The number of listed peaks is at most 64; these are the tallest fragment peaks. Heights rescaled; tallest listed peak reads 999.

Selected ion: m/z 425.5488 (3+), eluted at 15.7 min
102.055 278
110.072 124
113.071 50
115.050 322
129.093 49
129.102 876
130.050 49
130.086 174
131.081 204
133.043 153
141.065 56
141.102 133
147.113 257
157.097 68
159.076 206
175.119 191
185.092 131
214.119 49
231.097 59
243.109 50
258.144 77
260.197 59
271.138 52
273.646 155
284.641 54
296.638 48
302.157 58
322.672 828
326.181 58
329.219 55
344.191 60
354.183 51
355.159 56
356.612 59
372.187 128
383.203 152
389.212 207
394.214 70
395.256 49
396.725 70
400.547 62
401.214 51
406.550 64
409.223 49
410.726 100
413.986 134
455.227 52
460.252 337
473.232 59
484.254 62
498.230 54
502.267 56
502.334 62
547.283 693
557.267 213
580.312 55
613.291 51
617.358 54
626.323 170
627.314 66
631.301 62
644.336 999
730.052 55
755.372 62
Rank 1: ASK[GG]TEPSANQK 99%
Mods: a diglycine remnant of ubiquitin on K3; Calculated mass: 1273.6262 Da; Precursor error: -1.3 ppm; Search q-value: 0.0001; Source protein: Tyrosine-protein kinase HCK (Hck, P08103); Position in protein: 36-46; Protein's organism: Mus musculus; Precursor neutral mass: 1273.625 Da
Peak annotations: imm. E = 102.055, y(1)-18 = 129.102, y(1)-17 = 130.086, a(2) = 131.081, b(2)-18 = 141.065, y(1) = 147.113, internal PS-28 = 157.097, b(2) = 159.076, internal PS = 185.092, internal TE = 231.097, internal NQ = 243.109, y(2)-17 = 258.144, y(6)(2+) = 322.672, internal K[GG]T-18 = 326.181, internal K[GG]T = 344.191, y(3)-17 = 372.187, b(3)-18 = 383.203, y(3) = 389.212, b(3) = 401.214, internal K[GG]TE-18 = 455.227, y(4) = 460.252, internal K[GG]TE = 473.232, b(4)-18 = 484.254, internal PSANQ = 498.230, b(4) = 502.267, y(5) = 547.283, b(5)-18 = 613.291, y(6)-18 = 626.323, y(6)-17 = 627.314, b(5) = 631.301, y(6) = 644.336, y(7)-18 = 755.372

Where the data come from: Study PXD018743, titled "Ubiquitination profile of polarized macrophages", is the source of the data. Organism(s): Mus musculus. Sample conditions: material: macrophages; treatment: lipopolysaccharide; extract: K-ε-GG ubiquitin remnant peptide enrichment. Protein digestion was performed with trypsin. Fragmentation was carried out by HCD, with Q Exactive as the instrument.